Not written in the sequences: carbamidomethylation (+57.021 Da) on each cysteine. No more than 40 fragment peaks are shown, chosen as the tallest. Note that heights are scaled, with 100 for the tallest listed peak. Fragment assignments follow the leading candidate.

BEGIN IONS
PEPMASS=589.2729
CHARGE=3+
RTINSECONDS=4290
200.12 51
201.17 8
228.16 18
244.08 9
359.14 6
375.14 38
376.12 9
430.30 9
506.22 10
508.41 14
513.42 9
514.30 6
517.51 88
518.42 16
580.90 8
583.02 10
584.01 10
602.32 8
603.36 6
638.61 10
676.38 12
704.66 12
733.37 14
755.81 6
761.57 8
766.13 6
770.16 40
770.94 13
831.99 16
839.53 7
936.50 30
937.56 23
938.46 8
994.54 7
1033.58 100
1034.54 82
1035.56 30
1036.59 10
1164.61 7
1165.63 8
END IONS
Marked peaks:
ion	m/z
y9	1033.58
y9 2+	517.51
y9 isotope	1034.54
a2	200.12
y13 2+	770.16
y8	936.50
b2	228.16
y9-H2O 2+	508.41
b6	733.37
y12 2+	704.66
y6	676.38
y10 2+	583.02
y5	513.42
b5	602.32
y7	839.53
y10	1164.61
b3	359.14
Best match: NIMDQMPPYYAASHK 99%
Formula: C78H116N20O23S2
Cleavages seen: 8 of 14
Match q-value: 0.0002
From protein: THO complex subunit 2 (THOC2, Q8NI27)
Protein's organism: Homo sapiens
Stretches of unproven order: N1-I2, D4-Q5, A11-K15

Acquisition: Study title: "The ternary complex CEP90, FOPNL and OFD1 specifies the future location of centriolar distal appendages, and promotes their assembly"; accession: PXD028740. The sample originates from Homo sapiens. Experimental condition: strain: HEK293 Flp-In T-REx; material: centrosome-nucleus complexes; extract: streptavidin pull-down (BioID). Protease used: trypsin. The measurements used Orbitrap Fusion as the mass spectrometer and CID for fragmentation. MS2 resolution: low (0.5 m/z tolerance).